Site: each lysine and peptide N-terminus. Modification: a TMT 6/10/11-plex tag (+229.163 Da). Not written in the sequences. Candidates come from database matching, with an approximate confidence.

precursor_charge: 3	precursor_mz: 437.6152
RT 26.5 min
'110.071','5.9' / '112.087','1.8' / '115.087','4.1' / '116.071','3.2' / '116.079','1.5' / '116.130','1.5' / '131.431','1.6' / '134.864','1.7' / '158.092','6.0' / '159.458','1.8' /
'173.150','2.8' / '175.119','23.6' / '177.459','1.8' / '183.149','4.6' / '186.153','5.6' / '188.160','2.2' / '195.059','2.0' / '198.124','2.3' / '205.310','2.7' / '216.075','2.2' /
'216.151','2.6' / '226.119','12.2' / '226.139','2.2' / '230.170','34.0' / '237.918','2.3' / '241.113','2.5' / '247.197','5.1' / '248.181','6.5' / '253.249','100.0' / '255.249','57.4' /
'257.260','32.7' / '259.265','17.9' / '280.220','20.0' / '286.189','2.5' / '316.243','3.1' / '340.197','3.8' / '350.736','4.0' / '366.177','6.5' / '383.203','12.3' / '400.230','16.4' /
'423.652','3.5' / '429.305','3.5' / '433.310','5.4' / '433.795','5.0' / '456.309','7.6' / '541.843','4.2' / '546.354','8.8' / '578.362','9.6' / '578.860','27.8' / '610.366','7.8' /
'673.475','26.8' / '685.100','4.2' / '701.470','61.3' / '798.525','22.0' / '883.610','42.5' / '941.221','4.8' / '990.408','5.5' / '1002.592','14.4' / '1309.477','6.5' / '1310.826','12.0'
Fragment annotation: 175.119 y1+, 400.230 y3+, 610.366 y5+, 701.470 b2+, 798.525 b3+, 456.309 b4++, 158.092 y1-NH3+, 383.203 y3-NH3+, 673.475 a2+, 1310.826 p+, 112.087 Imm-R-NH3, 230.170 intact tag
Best hit: KNPIPQR, probable, 90%
Modified residues: only the fixed ones
Chemical formula: C53[13C]8H105N15[15N]2O14
Monoisotopic mass: 1309.8236 Da
Mass error: +0.1 ppm
Share of listed intensity explained: 33%
Backbone bonds with an ion: 4 of 6
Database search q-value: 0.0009

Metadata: The origin of the sample is Lathyrus oleraceus subsp. oleraceus. Sample conditions: material: seed protein isolate. The protease used was trypsin. Run on Q Exactive.